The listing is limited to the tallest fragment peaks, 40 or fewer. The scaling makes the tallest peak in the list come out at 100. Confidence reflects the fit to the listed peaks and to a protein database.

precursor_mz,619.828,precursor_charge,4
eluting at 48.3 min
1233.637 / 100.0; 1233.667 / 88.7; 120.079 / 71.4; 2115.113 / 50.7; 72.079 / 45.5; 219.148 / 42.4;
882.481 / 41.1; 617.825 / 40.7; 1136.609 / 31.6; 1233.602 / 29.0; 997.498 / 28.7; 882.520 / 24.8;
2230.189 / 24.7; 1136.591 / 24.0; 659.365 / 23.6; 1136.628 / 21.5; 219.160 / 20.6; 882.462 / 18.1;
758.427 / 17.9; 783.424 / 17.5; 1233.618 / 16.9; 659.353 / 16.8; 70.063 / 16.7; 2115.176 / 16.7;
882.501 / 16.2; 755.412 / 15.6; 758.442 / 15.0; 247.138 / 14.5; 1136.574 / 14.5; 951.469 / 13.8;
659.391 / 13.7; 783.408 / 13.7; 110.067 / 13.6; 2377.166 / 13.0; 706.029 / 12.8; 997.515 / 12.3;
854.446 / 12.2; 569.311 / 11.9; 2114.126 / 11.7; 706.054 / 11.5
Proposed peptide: VFDPASGRNSLVPPSGHVAGVWAR
Estimated confidence: fairly confident
Modified residues: none
Share of listed intensity explained: 37%
Bonds covered: 5 of 23
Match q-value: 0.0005
Measured neutral mass: 2475.283 Da
Annotated peaks: 70.063 is immonium P | 72.079 is immonium V | 120.079 is immonium F | 219.148 is a2 | 659.365 is y6 | 758.427 is y7 | 1136.591 is y11 | 1233.637 is y12 | 2115.113 is y21

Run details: The biological material was derived from Streptomyces globisporus. Sample conditions: strain: M1 (rhizosphere isolate); material: mycelium (intracellular proteins); time: 3 days; extract: tryptic/Lys-C peptides of TCA-precipitated protein. The peptides come from proteins digested with trypsin. Mass spectrometer used: TripleTOF 5600.